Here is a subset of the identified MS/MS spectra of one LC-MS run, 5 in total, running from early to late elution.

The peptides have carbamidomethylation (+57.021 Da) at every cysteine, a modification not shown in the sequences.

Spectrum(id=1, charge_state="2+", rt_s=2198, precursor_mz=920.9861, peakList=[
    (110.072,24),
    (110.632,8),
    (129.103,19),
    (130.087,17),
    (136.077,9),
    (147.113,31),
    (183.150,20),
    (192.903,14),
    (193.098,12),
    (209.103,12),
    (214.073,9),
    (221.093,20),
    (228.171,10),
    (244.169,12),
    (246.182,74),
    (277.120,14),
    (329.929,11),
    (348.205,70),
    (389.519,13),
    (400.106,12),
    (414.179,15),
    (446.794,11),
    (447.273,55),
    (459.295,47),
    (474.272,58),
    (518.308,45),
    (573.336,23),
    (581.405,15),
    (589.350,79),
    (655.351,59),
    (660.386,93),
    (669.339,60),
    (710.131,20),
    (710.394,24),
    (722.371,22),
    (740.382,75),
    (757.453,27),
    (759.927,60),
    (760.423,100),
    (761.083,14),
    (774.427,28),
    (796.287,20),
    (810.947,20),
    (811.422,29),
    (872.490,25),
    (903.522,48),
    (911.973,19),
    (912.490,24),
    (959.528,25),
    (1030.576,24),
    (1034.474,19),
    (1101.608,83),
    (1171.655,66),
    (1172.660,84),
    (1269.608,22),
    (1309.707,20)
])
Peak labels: 110.07 immonium H, 129.10 y1-H2O, 130.09 y1-NH3, 136.08 immonium Y, 147.11 y1, 193.10 a2, 209.10 HA internal, 221.09 b2, 228.17 y2-H2O, 246.18 y2, 348.21 PLH internal, 459.30 y4, 655.35 y13 2+, 669.34 b6, 722.37 b7-H2O, 740.38 b7, 757.45 y7, 760.42 y15 2+, 810.95 y16 2+, 811.42 b8, 872.49 y8, 911.97 parent-H2O 2+, 912.49 parent-NH3 2+, 959.53 y9, 1030.58 y10, 1101.61 y11, 1172.66 y12, 1269.61 b13, 1309.71 y13
Hits:
1. GYTPLHAAASN(deam)GQINVVK, fairly high

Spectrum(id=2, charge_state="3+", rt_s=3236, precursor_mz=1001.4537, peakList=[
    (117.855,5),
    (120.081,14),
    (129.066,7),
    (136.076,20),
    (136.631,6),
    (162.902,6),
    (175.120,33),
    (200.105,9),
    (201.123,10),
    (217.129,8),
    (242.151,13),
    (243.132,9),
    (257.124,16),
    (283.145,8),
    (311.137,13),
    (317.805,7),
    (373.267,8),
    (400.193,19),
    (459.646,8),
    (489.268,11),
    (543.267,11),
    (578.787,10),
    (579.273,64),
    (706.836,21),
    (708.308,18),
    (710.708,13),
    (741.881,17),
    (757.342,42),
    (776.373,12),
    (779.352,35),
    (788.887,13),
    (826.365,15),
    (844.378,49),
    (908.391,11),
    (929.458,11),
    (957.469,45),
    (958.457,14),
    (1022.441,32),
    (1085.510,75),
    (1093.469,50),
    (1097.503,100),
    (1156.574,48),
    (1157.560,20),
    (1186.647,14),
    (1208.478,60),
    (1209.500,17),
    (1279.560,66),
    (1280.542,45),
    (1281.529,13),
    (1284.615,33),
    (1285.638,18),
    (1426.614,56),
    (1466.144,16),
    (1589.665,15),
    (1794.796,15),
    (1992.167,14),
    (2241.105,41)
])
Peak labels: 120.08 immonium F, 136.08 immonium Y, 175.12 y1, 201.12 SL internal, 242.15 LQ internal, 243.13 LE internal, 257.12 QQ internal, 283.15 YF-CO internal, 311.14 YF internal, 400.19 b3, 543.27 b9 2+, 578.79 b10 2+, 579.27 y4, 706.84 b12 2+, 708.31 y5, 757.34 b6, 779.35 y6, 826.37 b7-H2O, 844.38 b7, 908.39 y7, 957.47 b8, 1022.44 y8, 1085.51 b9, 1093.47 y9, 1156.57 b10, 1208.48 y10, 1279.56 y11, 1284.62 b11, 1426.61 y12, 1589.67 y13
Hits:
1. RQDLEDSLQAQQYFADANEAESWMR via the M+1 peak, fairly high

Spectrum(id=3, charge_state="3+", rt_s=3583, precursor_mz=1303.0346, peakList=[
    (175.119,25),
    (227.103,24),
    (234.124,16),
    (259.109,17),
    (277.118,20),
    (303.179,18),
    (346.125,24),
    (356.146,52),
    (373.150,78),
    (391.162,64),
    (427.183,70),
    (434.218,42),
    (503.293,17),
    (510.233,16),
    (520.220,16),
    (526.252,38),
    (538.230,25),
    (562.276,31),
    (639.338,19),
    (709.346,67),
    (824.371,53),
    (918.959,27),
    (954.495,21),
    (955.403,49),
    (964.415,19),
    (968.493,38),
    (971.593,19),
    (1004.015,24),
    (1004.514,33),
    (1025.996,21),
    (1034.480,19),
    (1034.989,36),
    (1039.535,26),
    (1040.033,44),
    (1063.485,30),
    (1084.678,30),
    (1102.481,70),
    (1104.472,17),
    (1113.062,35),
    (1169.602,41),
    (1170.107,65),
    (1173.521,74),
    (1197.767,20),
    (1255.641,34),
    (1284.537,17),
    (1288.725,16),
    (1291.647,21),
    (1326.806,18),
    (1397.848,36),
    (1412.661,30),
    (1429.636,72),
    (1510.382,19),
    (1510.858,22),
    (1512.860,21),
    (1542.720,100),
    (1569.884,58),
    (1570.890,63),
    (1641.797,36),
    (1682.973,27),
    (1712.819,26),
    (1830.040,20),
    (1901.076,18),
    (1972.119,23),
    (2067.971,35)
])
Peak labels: 175.12 y1, 303.18 y3, 346.13 b3, 427.18 b4-H2O, 503.29 y5, 918.96 b16 2+, 968.49 b17 2+, 971.59 y9, 1004.02 b18 2+, 1004.51 b18 2+ M+1, 1039.54 b19 2+, 1040.03 b19 2+ M+1, 1084.68 y10, 1104.47 b10, 1113.06 b20 2+, 1169.60 b21 2+, 1170.11 b21 2+ M+1, 1197.77 y11, 1255.64 b23 2+, 1326.81 y12, 1397.85 y13, 1512.86 y14, 1569.88 y15, 1570.89 y15 M+1, 1682.97 y16, 1830.04 y17, 1901.08 y18, 1972.12 y19
Hits:
1. TEDVNTLDSEKRTPLHVAAFLGDAEIIELLILSGAR, fairly high

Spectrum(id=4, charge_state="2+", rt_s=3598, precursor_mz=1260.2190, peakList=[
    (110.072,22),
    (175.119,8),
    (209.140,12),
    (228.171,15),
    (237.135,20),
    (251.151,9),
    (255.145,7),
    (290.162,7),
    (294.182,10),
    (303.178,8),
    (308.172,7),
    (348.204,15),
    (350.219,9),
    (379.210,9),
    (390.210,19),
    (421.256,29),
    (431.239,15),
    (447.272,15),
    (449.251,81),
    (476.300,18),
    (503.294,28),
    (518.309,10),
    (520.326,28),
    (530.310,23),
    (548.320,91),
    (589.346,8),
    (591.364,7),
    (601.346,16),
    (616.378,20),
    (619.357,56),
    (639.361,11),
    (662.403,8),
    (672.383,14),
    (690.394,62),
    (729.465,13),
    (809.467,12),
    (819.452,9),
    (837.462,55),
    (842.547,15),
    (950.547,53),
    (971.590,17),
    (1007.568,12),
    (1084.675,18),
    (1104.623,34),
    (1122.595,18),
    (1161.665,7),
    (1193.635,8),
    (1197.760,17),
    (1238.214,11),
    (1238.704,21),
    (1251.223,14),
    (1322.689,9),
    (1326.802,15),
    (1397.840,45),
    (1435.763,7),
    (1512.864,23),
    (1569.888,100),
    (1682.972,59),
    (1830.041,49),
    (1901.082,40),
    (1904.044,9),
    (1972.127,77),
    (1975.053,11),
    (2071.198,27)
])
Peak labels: 110.07 immonium H, 175.12 y1, 209.14 HV-CO internal, 237.14 HV internal, 251.15 LH internal, 294.18 b3-H2O, 303.18 y3, 308.17 HVA internal, 348.20 PLH internal, 350.22 LHV internal, 379.21 HVAA internal, 390.21 y4, 421.26 a4, 431.24 b4-H2O, 447.27 PLHV internal, 449.25 b4, 503.29 y5, 518.31 PLHVA internal, 520.33 a5, 530.31 b5-H2O, 548.32 b5, 589.35 PLHVAA internal, 591.36 a6, 601.35 b6-H2O, 616.38 y6, 619.36 b6, 662.40 a7, 672.38 b7-H2O, 690.39 b7, 729.47 y7, 809.47 a8, 819.45 b8-H2O, 837.46 b8, 842.55 y8, 950.55 b9, 971.59 y9, 1007.57 b10, 1084.68 y10, 1104.62 y21 2+, 1122.60 b11, 1193.64 b12, 1197.76 y11, 1251.22 parent-H2O 2+, 1326.80 y12, 1397.84 y13, 1435.76 b14, 1512.86 y14, 1569.89 y15, 1682.97 y16, 1830.04 y17, 1901.08 y18, 1904.04 b18, 1972.13 y19, 2071.20 y20
Hits:
1. TPLHVAAFLGDAEIIELLILSGAR, high

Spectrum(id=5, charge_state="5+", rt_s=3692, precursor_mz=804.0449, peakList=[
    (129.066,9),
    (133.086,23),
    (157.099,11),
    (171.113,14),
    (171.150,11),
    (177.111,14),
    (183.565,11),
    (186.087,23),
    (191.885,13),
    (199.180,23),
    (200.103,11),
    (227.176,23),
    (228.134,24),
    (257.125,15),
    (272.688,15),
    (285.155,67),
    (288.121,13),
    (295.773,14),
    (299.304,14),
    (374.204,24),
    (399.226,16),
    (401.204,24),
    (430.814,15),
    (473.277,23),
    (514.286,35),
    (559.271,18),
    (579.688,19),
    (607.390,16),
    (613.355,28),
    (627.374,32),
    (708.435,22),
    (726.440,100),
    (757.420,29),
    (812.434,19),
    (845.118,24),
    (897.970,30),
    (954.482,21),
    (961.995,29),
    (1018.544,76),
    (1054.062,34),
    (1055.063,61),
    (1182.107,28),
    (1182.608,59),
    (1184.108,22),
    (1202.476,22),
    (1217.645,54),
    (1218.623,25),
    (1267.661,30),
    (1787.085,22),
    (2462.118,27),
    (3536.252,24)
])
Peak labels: 199.18 a2, 200.10 AGA internal, 227.18 b2, 228.13 VAG internal, 257.13 GAQ internal, 285.16 VGQ internal, 288.12 TDA internal, 399.23 DALV internal, 401.20 LTDA internal, 473.28 LVPY internal, 514.29 b5, 627.37 b6, 708.44 b7-H2O, 726.44 b7, 845.12 y24 3+, 897.97 y16 2+, 962.00 y17 2+, 1018.54 y18 2+, 1054.06 y19 2+, 1217.65 y23 2+
Hits:
1. ILTDALVPYLVGQVVAGAQALQLFESHAGHLGPQLFNK via the M+1 peak, fairly high

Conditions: Sample organism: Homo sapiens. Peptides were produced with trypsin as the protease. Precursors were fragmented using HCD.